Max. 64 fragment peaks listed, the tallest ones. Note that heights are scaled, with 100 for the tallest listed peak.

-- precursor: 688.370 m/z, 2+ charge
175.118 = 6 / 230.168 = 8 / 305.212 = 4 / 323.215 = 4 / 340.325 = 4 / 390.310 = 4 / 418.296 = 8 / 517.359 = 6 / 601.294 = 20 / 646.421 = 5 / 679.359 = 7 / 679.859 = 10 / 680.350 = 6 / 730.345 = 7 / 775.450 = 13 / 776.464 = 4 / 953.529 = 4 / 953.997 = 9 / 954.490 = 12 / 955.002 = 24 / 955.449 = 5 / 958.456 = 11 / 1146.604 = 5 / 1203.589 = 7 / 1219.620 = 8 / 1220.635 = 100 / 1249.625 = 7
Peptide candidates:
* (tmtpro)-IVEEPQSNR	high
Formula: C52[13C]7H99N15[15N]2O20
Bonds covered: 5 of 8
Neutral mass: 1374.725 Da
Peak annotations: 175.118 (y(1)), 305.212 (cleaved tag), 418.296 (b(1)), 517.359 (b(2)), 679.859 (parent-NH3++), 730.345 (y(6)), 775.450 (b(4)), 958.456 (y(8))

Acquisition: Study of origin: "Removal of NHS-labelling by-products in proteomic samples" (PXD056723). The study covers Homo sapiens and Bos taurus. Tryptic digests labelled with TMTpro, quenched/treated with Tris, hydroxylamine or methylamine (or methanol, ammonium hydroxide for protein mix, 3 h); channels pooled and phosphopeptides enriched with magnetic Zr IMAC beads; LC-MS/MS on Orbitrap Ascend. Conditions of this sample: strain: Expi293; material: cell line tryptic peptides; treatment: Tris quench. Peptides were generated by digestion with trypsin. The measurements used Orbitrap Ascend as the mass spectrometer and HCD for fragmentation.